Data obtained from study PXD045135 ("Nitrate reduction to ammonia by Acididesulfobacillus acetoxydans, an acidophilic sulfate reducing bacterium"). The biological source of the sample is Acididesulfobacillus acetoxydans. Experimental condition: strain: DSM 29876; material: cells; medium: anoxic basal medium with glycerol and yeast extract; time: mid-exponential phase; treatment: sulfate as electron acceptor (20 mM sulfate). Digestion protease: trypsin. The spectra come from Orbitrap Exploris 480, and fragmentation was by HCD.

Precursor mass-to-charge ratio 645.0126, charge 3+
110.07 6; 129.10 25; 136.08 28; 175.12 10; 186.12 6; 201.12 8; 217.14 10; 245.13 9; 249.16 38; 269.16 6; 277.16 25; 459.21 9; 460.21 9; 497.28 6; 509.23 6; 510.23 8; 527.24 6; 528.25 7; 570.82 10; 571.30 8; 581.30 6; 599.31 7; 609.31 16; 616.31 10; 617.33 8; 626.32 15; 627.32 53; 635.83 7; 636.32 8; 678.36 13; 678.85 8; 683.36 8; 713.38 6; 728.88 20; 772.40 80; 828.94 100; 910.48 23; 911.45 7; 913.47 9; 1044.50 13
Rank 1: IYISTSQPGREALAEAAR
Certainty: strong
Competing matches: -
Molecular formula: C83H137N25O28; Calculated mass: 1932.0065 Da; Precursor error: +4.9 ppm; Share of listed intensity explained: 54%; Backbone bonds with an ion: 7 of 17; Protein match: Threonylcarbamoyl-AMP synthase (DEACI_0371, A0A8S0WL05); Protein positions: 6-23; Neutral mass: 1932.016 Da; Residues whose order the peaks leave open: S6-Q7, P8-A17
Fragment assignments: [(828.94, "y16²⁺"), (772.40, "y15²⁺"), (249.16, "a2"), (136.08, "imm Y"), (277.16, "b2"), (910.48, "y17²⁺"), (728.88, "y14²⁺"), (678.36, "y13²⁺"), (175.12, "y1"), (570.82, "y11²⁺"), (201.12, "int IS")]